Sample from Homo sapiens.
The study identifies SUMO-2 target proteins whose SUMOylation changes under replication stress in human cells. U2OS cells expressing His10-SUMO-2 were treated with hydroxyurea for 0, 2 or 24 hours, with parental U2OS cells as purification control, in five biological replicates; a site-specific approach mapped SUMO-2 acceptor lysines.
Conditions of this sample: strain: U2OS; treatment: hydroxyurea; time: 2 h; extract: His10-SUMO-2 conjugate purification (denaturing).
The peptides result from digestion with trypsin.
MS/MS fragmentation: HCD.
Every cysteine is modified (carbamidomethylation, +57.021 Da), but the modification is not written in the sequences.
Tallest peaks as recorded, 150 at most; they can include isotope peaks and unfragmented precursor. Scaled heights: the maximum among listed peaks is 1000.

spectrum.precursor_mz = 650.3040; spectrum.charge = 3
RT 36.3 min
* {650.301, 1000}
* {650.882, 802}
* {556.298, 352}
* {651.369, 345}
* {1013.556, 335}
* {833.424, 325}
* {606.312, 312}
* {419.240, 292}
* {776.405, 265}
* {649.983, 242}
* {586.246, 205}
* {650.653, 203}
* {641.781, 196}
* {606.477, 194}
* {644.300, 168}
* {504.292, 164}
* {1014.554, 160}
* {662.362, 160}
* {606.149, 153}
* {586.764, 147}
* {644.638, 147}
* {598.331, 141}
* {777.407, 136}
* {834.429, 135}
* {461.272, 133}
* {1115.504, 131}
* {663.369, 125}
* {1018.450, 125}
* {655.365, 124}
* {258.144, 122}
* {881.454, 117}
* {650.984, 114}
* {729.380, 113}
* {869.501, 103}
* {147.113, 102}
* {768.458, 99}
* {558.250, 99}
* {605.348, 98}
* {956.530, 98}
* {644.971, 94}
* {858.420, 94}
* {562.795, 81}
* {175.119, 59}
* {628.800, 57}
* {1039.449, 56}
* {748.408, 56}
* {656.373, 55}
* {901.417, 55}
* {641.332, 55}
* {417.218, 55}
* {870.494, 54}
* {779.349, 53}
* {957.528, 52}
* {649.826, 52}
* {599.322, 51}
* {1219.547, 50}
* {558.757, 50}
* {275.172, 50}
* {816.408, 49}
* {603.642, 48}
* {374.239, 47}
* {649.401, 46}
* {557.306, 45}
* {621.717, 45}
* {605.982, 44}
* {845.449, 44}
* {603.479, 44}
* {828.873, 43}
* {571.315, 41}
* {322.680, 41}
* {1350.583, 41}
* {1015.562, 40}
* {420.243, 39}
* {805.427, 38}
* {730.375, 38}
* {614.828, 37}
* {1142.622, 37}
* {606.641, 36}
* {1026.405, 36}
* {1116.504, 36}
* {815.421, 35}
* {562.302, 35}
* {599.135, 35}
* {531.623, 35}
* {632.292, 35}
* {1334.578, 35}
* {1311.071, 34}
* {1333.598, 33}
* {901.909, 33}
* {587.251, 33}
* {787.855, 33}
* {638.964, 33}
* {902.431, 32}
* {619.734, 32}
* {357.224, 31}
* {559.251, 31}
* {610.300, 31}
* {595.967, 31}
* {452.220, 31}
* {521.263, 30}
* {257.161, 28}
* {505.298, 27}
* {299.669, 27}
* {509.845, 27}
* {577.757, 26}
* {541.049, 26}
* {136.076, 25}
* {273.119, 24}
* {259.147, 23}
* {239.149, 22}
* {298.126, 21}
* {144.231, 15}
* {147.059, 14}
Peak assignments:
ion	m/z
y1	147.113
y2	275.172
y3	374.239
y4	461.272
y5	598.331
y5^2+	299.669
y6	729.380
y7	858.420
y8	1018.450
y9	1115.504
y9^2+	558.250
y10^2+	586.764
b3	357.224
b4	504.292
b5	605.348
b6	662.362
b7	776.405
b8	833.424
b8^2+	417.218
b11	1219.547
b12	1350.583
b14^2+	787.855
b16^2+	901.417
y2-H2O	257.161
y2-NH3	258.144
y10-H2O^2+	577.757
b6-H2O^2+	322.680
b8-H2O	815.421
b8-NH3	816.408
b15-NH3^2+	828.873
a7	748.408
a8	805.427
p-NH3^3+	644.300
int(TGN)	273.119
y2-NH3 isotope	259.147
b4 isotope	505.298
y9^2+ isotope	558.757
p-NH3^3+ isotope	644.638
p-NH3^3+ 2nd isotope	644.971
b6 isotope	663.369
b7 isotope	777.407
b8 isotope	834.429
y9 isotope	1116.504
Best match: RSLFTGNGPCEMHSVQK selected as M+1, 90%
PTMs: only the fixed ones
Theoretical neutral mass: 1946.9091 Da
Cleavages seen: 14 of 16
Protein match: Paired amphipathic helix protein Sin3b (SIN3B, O75182)
Observed mass: 1947.890 Da (M+1 peak)
Residues whose order the peaks leave open: R1-L3